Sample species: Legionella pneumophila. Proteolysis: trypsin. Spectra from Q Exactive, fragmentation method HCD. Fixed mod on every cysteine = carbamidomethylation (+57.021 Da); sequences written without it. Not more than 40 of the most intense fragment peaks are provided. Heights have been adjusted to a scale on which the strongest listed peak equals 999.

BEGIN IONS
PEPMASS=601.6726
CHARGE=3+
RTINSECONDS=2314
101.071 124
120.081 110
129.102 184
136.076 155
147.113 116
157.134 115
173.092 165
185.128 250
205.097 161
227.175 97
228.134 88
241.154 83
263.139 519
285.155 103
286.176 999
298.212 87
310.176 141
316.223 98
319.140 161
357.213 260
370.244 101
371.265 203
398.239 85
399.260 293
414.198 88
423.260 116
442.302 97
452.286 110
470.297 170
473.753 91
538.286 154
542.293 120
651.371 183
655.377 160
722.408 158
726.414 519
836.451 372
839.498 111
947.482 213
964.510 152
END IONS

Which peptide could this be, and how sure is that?
AKQDVLAIQNALDLYK
Assignment confidence: very strong, 99%

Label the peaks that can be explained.
imm. Q 101.071
y1-H2O 129.102
imm. Y 136.076
y1 147.113
int(LA-CO) 157.134
int(LA) 185.128
b5-NH3^2 263.139
int(LAI) 298.212
y2 310.176
int(NALD) 414.198
y3 423.260
y8-H2O^2 473.753
y4 538.286
b5 542.293
y5 651.371
b6 655.377
y6 722.408
b7 726.414
y7 836.451
b8 839.498
y8-NH3 947.482
y8 964.510

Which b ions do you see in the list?
b5, b6, b7 and b8.